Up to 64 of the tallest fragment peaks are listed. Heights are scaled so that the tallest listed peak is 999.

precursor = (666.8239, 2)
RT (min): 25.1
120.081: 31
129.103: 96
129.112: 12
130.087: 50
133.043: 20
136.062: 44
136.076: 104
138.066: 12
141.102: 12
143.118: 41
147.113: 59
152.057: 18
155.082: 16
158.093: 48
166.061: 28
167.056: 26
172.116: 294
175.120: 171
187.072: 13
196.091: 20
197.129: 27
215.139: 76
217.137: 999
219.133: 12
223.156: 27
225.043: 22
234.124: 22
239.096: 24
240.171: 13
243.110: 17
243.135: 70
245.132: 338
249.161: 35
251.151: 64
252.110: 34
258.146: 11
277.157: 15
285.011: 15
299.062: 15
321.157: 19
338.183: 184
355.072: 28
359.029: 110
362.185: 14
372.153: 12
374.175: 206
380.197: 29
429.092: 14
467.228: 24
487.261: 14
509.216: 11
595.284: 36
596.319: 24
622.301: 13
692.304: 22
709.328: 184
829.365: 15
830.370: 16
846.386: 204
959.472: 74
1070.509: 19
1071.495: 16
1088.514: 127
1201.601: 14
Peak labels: y1 (175.120), y2 (338.183), y3 (467.228), y4 (595.284), y5 (709.328), y6 (846.386), y7 (959.472), y8 (1088.514), y9 (1201.601), b2 (245.132), b3 (374.175), b4 (487.261), y1-NH3 (158.093), y2-NH3 (321.157), y5-NH3 (692.304), y6-NH3 (829.365), y8-H2O (1070.509), y8-NH3 (1071.495), a2 (217.137), int IE-CO (215.139), int LH-CO (223.156), int NQ (243.110), int IE (243.135), int LH (251.151), int HN (252.110), int ELH-H2O (362.185), int NQE (372.153), int ELH (380.197), Imm-Y (136.076)
Candidate peptides:
1. MIELHNQEYR (99%)
Modifications: none
Molecular formula: C57H89N17O18S
Calculated mass: 1331.6292 Da
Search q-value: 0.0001
Source protein: Procathepsin L (CTSL, P07711)
Observed mass: 1331.633 Da
Stretches of unproven order: none

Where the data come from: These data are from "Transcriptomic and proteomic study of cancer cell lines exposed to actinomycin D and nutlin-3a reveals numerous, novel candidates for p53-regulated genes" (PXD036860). The sample originates from Homo sapiens. Recorded for this sample: strain: A549; time: 48 h; medium: DMEM + 10% FBS 24 h, then serum-free DMEM 24 h. Protease: trypsin. MS2 spectra: HCD, acquired on Q Exactive.